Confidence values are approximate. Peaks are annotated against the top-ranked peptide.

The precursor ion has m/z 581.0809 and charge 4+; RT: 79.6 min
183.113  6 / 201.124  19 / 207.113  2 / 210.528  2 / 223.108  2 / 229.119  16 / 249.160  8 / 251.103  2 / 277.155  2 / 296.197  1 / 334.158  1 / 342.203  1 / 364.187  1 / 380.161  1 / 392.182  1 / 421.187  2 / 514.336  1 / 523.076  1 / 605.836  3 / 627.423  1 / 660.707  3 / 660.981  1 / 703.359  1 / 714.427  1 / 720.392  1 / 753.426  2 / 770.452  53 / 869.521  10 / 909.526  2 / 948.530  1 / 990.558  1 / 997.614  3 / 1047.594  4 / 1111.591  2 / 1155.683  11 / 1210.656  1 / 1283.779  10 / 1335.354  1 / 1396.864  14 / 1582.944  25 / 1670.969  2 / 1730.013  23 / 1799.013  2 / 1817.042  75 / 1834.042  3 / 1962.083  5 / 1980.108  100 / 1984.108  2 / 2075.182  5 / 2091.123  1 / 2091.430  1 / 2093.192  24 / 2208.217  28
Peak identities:
ion	m/z
y6	770.45
y7 +V	869.52
y8 +K	997.61
y10 +SA	1155.68
y11 +K	1283.78
y12 +L	1396.86
y13 +W	1582.94
y14 +F	1730.01
y15 +S	1817.04
y16 +Y	1980.11
y16 2+	990.56
y16 3+	660.71
y17 +I	2093.19
y18 +D	2208.22
b2 +LD	229.12
b3 +I	342.20
y6-NH3	753.43
y16-H2O	1962.08
y17-H2O	2075.18
a2	201.12
int(YS-CO)	223.11
int(IY-CO)	249.16
int(YS)	251.10
int(IY)	277.16
int(FW)	334.16
int(IYS)	364.19
int(DIY)	392.18
int(SFW)	421.19
Top candidate: LDIYSFWLKSAKVPERKLQ (confidence 99%)
Molecular formula: C110H173N27O28; Theoretical neutral mass: 2320.2943 Da; Intensity explained: 91%; Cleavages seen: 12 of 18; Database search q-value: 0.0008; Protein: Nucleolar and coiled-body phosphoprotein 1 (NOLC1, Q14978); Taxon: Homo sapiens; Residues the ladder does not order: S10-A11, P14-Q19

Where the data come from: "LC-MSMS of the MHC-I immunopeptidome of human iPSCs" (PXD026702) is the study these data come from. The biological material was derived from Homo sapiens. Take into account that no protease digestion was applied to these peptides. Measured on Q Exactive HF.